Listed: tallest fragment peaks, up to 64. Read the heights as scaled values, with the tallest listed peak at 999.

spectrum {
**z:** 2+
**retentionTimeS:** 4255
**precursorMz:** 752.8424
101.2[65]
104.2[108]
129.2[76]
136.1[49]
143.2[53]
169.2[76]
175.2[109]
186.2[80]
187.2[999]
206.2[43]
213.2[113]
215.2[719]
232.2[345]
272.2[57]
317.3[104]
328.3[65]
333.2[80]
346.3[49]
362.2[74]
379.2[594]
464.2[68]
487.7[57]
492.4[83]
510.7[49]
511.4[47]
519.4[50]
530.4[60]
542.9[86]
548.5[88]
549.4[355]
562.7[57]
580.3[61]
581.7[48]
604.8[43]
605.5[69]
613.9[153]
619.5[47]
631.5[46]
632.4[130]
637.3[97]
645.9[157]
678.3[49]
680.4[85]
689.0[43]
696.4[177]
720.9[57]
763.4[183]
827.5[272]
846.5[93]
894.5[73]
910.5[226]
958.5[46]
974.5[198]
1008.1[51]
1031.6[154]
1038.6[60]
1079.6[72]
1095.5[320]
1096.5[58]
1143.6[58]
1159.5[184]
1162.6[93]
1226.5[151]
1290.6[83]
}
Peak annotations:
  187.2 a2
  215.2 b2
  379.2 y3
  549.4 y5
  232.2 y2
  827.5 y7
  974.5 y8
  1159.5 y10
  696.4 y6
  645.9 y11^2
  175.2 y1
  104.2 imm. M
  1290.6 y11
  492.4 y4
  362.2 y3-17
  328.3 b3-18
  580.3 y10^2
  487.7 y8^2
  346.3 b3
  678.3 b6
Hits:
* TLMGQM[Oxidation]MM[Oxidation]GIFGR (prob. 0.60)
* TLMGQM[Oxidation]M[Oxidation]MGIFGR (prob. 0.40)
From protein: Uncharacterized protein (SPN3US_0022, G5DEB5); Location: 182-194

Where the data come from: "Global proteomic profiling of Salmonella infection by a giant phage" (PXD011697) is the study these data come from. The sample derives from Salmonella phage SPN3US. Digestion enzyme: trypsin. Mass spectrometer used: Orbitrap Fusion Lumos. Fragment masses are of low resolution, good to about 0.5 m/z.